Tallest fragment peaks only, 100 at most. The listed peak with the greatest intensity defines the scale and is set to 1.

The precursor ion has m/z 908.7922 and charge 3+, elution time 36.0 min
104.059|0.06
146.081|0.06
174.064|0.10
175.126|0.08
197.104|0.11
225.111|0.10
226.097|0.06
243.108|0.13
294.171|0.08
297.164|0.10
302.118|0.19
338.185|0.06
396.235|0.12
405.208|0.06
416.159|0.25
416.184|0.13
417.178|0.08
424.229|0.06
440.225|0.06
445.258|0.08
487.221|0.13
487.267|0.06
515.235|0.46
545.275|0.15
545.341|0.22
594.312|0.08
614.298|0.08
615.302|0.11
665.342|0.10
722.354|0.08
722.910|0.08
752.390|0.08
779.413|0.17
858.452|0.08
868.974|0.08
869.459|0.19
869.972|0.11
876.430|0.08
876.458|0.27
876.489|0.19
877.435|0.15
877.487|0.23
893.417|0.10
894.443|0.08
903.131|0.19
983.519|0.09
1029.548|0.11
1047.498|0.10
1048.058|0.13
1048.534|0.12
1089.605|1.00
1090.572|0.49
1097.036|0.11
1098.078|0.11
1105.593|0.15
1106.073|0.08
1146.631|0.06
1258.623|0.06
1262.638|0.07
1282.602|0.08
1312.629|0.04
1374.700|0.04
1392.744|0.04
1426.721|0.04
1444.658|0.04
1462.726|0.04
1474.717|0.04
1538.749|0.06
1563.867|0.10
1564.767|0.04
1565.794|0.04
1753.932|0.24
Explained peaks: 174.064 is b1 | 175.126 is y1 | 243.108 is int. QN | 297.164 is y5^2 | 302.118 is b2 | 338.185 is y2 | 396.235 is int. RPAA | 416.159 is b3 | 440.225 is int. EPGR | 515.235 is b4 | 545.275 is y10^2 | 594.312 is y11-NH3^2 | 614.298 is b5 | 665.342 is y13-NH3^2 | 722.354 is y14^2 | 752.390 is b14-NH3^2 | 779.413 is y7 | 858.452 is y8-H2O | 868.974 is y17-NH3^2 | 876.458 is y8 | 877.435 is y17^2 | 903.131 is prec-NH3^3 | 1047.498 is y20-NH3^2 | 1089.605 is y10 | 1097.036 is y21-NH3^2 | 1105.593 is y21^2 | 1146.631 is y22-NH3^2 | 1258.623 is y12-NH3 | 1426.721 is y14-NH3 | 1753.932 is y17
ID: (ac)-MQNVVEVEPGRPAADGRPSVGPTYR (secure, 99%)
Calculated mass: 2723.3449 Da
Explained intensity: 53%
Bond coverage: 13 of 24
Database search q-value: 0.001
Protein's organism: Zea mays
Observed mass: 2723.355 Da
Stretches of unproven order: E6-E8, P9-R11, P12-D15, G16-R17, S19-V20, G21-T23

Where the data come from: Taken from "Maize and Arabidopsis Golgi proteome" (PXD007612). The study covers Arabidopsis thaliana and Zea mays. Enzyme: trypsin. Instrument = TripleTOF 5600.